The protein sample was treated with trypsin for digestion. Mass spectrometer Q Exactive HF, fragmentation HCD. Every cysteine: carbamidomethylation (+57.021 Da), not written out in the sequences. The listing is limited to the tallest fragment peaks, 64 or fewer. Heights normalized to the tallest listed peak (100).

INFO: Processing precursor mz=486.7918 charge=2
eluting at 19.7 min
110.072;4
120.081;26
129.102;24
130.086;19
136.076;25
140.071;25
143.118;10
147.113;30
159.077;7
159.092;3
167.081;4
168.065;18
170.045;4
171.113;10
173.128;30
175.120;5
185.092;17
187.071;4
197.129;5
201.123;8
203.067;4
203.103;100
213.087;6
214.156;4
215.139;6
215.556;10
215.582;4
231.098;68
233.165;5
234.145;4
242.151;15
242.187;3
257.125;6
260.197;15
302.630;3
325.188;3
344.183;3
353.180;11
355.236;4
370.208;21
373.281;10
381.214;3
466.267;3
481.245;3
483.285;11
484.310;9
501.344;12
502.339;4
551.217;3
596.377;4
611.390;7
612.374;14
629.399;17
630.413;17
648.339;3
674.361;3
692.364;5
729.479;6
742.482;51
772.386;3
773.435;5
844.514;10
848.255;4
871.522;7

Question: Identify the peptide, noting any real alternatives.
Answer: TELQQLLK (0.99)

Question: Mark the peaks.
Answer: 147.113 = y1 | 260.197 = y2 | 373.281 = y3 | 501.344 = y4 | 629.399 = y5 | 742.482 = y6 | 871.522 = y7 | 231.098 = b2 | 344.183 = b3 | 129.102 = y1-H2O | 130.086 = y1-NH3 | 242.187 = y2-H2O | 484.310 = y4-NH3 | 612.374 = y5-NH3 | 213.087 = b2-H2O | 203.103 = a2 | 214.156 = internal LQ-CO | 242.151 = internal LQ | 257.125 = internal QQ | 355.236 = internal QLL | 370.208 = internal LQQ